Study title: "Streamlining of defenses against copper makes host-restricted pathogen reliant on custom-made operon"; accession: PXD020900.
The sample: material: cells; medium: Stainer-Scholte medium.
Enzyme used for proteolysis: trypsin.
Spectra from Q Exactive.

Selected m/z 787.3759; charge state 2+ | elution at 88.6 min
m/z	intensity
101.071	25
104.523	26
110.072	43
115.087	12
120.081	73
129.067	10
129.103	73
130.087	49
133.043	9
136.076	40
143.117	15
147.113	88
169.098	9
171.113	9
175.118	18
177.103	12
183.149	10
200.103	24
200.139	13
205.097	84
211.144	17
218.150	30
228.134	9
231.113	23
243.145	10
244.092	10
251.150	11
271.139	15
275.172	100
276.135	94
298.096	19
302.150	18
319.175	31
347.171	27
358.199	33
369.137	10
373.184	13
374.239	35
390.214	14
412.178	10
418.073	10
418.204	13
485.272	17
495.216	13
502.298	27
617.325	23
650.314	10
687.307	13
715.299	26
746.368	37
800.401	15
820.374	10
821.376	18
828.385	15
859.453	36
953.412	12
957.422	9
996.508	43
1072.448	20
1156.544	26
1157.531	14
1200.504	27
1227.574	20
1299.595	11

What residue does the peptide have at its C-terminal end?
The residue is lysine (K).

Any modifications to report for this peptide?
Yes, the peptide bears carbamidomethylation on C6.

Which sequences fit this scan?
FGAAAC(+57.02)HIEDQVGAK
Reliability: 99%

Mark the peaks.
275.172,y3
276.135,b3
147.113,y1
205.097,b2
129.103,y1-H2O
120.081,Imm-F
130.087,y1-NH3
996.508,y9
110.072,Imm-H
746.368,y7
859.453,y8
374.239,y4
319.175,a4
218.150,y2
347.171,b4
502.298,y5
1200.504,b11
715.299,b7
1156.544,y10
101.071,Imm-Q
200.103,internal GAA
617.325,y6
1227.574,y11
1072.448,b10
298.096,internal C(+57.02)H
485.272,y5-NH3
271.139,internal GAAA
828.385,b8
390.214,a5
200.139,y2-H2O
687.307,a7
418.204,b5
177.103,a2
1299.595,b12
251.150,internal HI
369.137,internal AC(+57.02)H
129.067,internal GA
244.092,internal DQ
228.134,internal QV
957.422,b9
133.043,Imm-C(cam)

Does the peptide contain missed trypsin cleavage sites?
Missed cleavages: none.

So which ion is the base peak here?
Ion y3 is the peak at m/z 275.172: the last 3 residues (GAK), charge 1+.

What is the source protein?
2-methylisocitrate lyase (prpB, A0ABR4RKH4), residues 108 to 122.

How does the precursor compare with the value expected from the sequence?
Error in ppm: +1.1 (calculated m/z 787.3750).